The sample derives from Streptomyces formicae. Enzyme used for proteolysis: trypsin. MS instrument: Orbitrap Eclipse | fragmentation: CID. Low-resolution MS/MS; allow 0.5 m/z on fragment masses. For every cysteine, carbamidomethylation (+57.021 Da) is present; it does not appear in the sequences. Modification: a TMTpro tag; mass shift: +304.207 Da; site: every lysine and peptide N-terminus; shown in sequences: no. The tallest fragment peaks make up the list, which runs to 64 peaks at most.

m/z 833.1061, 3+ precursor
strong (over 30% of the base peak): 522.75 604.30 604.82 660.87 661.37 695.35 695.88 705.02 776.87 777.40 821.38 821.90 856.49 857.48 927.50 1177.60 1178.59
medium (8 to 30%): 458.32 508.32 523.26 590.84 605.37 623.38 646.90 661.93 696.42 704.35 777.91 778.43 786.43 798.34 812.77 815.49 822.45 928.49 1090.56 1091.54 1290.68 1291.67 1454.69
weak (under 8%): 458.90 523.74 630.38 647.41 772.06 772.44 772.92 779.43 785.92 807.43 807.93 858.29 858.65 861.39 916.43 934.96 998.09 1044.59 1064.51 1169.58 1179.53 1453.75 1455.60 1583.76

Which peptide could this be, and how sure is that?
LGFGVHEYLSYAPETASPVR
Probability correct: 99%

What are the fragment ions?
y4: 458.32
b7(2+): 522.75
b8(2+): 604.82
y6: 630.38
b9(2+): 660.87
b10-H2O(2+): 695.35
b10(2+): 704.35
b11-H2O(2+): 776.87
b11(2+): 785.92
b12(2+): 821.90
y8: 856.49
y8 isotope: 857.48
y9: 927.50
y9 isotope: 928.49
b14(2+): 934.96
b7: 1044.59
b17(2+): 1064.51
y10: 1090.56
y10 isotope: 1091.54
y11: 1177.60
y11 isotope: 1178.59
y12: 1290.68
y12 isotope: 1291.67
y13: 1453.75

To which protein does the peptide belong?
Desferrioxamine E biosynthesis protein DesD, Siderophore synthetase superfamily, group C, Siderophore synthetase component, ligase (KY5_2924, A0A291Q8I5), residues 161 to 180.

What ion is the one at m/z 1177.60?
The signal at m/z 1177.60 is annotated y11: the last 11 residues (SYAPETASPVR), charge 1+.